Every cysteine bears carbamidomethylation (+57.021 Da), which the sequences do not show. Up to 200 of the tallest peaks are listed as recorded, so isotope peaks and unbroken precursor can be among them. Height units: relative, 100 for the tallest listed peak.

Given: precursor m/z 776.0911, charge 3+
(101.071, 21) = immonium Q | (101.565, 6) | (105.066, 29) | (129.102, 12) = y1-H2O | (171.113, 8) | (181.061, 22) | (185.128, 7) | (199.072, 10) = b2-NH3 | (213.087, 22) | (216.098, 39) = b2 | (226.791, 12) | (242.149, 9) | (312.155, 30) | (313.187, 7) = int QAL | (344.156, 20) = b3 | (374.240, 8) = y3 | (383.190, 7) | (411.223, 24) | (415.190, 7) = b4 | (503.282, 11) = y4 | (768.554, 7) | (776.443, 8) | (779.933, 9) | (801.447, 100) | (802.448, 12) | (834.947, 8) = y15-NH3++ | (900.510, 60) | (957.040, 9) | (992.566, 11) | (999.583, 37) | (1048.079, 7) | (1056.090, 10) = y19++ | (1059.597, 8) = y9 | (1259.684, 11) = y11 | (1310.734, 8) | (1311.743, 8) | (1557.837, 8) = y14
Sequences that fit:
1. SQQALLQGQLAEKDSLIENLK (confidence 0.90)
Mods: none
Molecular formula: C100H172N28O35
Monoisotopic mass: 2325.2540 Da
Precursor mass error: -1.1 ppm
Intensity explained: 28%
Bonds covered: 8 of 20
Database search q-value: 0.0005
Protein: General vesicular transport factor p115 (Uso1, Q9Z1Z0)
Position in protein: 744-764
Species: Mus musculus
Precursor neutral mass: 2325.251 Da
Order taken from the database: S1-Q2, L5-Q7, G8-L10, A11-E12, K13-I17, N19-K21

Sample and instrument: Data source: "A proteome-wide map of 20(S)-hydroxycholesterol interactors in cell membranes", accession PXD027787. Origin (species): Mus musculus. Sample details: strain: NIH3T3; material: cell lysate; extract: biotinylated 20(S)-hydroxycholesterol probe pulldown. The protein sample was treated with trypsin for digestion. Fragmentation technique: HCD.